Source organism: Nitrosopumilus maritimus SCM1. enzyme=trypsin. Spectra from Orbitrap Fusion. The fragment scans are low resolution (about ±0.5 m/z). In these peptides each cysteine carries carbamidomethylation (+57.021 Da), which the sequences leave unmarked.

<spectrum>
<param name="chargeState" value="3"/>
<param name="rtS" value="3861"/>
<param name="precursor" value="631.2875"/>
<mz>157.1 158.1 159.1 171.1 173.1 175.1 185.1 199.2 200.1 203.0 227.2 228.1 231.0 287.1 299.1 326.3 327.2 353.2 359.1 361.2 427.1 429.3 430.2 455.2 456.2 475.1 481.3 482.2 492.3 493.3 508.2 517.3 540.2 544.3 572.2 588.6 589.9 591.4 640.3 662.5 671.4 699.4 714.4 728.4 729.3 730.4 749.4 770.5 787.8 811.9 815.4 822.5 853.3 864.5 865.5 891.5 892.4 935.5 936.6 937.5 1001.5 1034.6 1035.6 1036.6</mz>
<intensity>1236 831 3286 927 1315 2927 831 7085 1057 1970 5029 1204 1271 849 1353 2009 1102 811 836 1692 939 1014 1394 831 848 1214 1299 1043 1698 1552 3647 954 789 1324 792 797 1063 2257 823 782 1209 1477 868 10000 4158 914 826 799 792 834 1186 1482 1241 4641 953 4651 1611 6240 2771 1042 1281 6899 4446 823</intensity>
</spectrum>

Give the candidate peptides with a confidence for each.
1. MVQAVDGNWYGYFADR [99%]

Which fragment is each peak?
157.1 (y1-H2O), 159.1 (immonium W), 175.1 (y1), 203.0 (a2), 231.0 (b2), 359.1 (b3), 361.2 (y3), 430.2 (b4), 492.3 (b9-H2O++), 508.2 (y4), 671.4 (y5), 728.4 (y6), 729.3 (y6 isotope), 815.4 (b8), 822.5 (y14-H2O++), 891.5 (y7), 892.4 (y7 isotope), 1001.5 (b9)

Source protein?
Uncharacterized protein (Nmar_1547, A9A4Y9), residues 90 to 105; number of other genes with the same peptide: 1.

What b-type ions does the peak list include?
b2, b3, b4, b8 and b9.

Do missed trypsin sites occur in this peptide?
Zero missed sites.

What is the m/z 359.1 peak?
The peak at m/z 359.1 belongs to b3, i.e. the first 3 residues (MVQ), charge 1+.